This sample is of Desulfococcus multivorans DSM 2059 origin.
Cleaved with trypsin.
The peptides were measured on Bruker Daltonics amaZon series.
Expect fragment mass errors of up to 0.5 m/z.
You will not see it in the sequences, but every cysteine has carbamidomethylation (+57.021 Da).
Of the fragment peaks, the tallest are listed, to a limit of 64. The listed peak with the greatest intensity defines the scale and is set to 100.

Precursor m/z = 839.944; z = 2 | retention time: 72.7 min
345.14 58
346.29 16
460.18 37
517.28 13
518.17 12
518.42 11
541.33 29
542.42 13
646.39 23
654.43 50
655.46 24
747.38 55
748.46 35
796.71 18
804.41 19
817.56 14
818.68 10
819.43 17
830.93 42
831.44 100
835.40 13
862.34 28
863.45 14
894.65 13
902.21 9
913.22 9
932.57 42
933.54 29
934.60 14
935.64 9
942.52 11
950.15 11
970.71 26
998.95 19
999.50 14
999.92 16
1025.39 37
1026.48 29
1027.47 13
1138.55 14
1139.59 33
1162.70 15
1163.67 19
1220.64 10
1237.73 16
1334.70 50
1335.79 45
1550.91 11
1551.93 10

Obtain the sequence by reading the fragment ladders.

Precursor: m/z 839.944; charge: 2+; neutral mass: 1677.873 Da.

y series from the C-terminal end, starting value H2O + H+ (19.018):
y(n) 345.14: +326.12 = tentatively Y + Y
y(n) 460.18: +115.04 = D
y(n) 517.28: +57.10 = G
y(n) 646.39: +129.11 = E
y(n) 747.38: +100.99 = T
y(n) 862.34: +114.96 = D
y(n) 1025.39: +163.05 = Y
y(n) 1138.55: +113.16 = L/I
y(n) 1237.73: +99.18 = V
y(n) 1550.91: +313.18 = an unread stretch
From the end of the y ladder to the whole peptide (MH+): 127.97 = K/Q

b ladder from the N-terminus, baseline proton = 1.007:
b(n) 541.33: +540.32 = an unread stretch
b(n) 654.43: +113.10 = L/I
b(n) 817.56: +163.13 = Y
b(n) 932.57: +115.01 = D
b(n) 1162.70: +230.13 = a gap that fits D + D, or E + T, or M + V (order open)
b(n) 1334.70: +172.00 = a gap that fits A + T, or D + G (order open)
Remainder from the last b ion to MH+ minus water: 326.17 = tentatively Y + Y

Sequence with mass gaps: (K/Q)(313.18 Da)VLYDTEGD(326.12 Da). L = Leu or Ile.

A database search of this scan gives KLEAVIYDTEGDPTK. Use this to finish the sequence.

Gap 313.18 -> LEA (313.164)
Gap 326.12 -> PTK (326.195)
Its calculated mass is 1677.846 Da, and the precursor gives 1677.873.

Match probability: 0.99
Assignments: 345.14 [y3] | 460.18 [y4] | 517.28 [y5] | 541.33 [b5] | 542.42 [b5 isotope] | 646.39 [y6] | 654.43 [b6] | 655.46 [b6 isotope] | 747.38 [y7] | 817.56 [b7] | 830.93 [parent-H2O^2+] | 862.34 [y8] | 863.45 [y8 isotope] | 932.57 [b8] | 933.54 [b8 isotope] | 1025.39 [y9] | 1026.48 [y9 isotope] | 1138.55 [y10] | 1162.70 [b10] | 1220.64 [y11-NH3] | 1237.73 [y11] | 1334.70 [b12] | 1335.79 [b12 isotope] | 1550.91 [y14] | 1551.93 [y14 isotope]